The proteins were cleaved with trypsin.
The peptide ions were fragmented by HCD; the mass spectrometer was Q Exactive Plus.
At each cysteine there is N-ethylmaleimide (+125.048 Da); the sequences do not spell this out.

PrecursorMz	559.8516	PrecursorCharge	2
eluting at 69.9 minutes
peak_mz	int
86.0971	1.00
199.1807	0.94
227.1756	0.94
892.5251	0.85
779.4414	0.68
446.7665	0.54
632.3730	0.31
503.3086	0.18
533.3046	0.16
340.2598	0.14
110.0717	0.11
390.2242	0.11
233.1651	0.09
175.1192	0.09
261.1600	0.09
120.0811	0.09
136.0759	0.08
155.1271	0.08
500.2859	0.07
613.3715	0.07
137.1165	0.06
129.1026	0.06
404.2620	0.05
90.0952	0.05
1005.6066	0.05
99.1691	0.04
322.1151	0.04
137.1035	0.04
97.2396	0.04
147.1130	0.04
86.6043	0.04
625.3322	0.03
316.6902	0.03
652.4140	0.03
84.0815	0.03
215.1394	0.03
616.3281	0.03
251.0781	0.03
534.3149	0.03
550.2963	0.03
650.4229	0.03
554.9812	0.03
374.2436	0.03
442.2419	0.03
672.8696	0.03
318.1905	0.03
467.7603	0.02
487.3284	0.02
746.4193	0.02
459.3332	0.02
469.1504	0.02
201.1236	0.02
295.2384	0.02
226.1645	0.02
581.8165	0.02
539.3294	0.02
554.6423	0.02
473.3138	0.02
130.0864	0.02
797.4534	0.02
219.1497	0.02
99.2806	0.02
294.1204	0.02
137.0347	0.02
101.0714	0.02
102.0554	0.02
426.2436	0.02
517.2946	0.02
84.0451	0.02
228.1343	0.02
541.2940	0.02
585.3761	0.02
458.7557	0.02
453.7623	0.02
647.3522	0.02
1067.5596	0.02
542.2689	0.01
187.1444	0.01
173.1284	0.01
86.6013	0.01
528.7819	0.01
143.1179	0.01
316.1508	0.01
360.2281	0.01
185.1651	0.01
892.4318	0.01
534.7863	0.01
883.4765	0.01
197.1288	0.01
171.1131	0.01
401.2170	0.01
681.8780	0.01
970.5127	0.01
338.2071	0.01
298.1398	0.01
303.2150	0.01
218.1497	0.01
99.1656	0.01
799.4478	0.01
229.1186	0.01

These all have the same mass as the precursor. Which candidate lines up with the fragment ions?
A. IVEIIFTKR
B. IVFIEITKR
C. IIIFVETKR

Candidate C.

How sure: very high, 99%
Peak identities: immonium E-H2O = 84.0451, immonium K-NH3 = 84.0815, immonium L/I = 86.0971, immonium E = 102.0554, immonium F = 120.0811, y1 = 175.1192, a2 = 199.1807, int VE-CO = 201.1236, b2 = 227.1756, int VE = 229.1186, int IF-CO = 233.1651, int IF = 261.1600, y2 = 303.2150, y5 2+ = 316.6902, b3 = 340.2598, int IFV = 360.2281, int IIF = 374.2436, y6 2+ = 390.2242, y3 = 404.2620, y7 2+ = 446.7665, a4 = 459.3332, int IIFV = 473.3138, b4 = 487.3284, y8 2+ = 503.3086, y4 = 533.3046, y5 = 632.3730, y6 = 779.4414, y7 = 892.5251, y8 = 1005.6066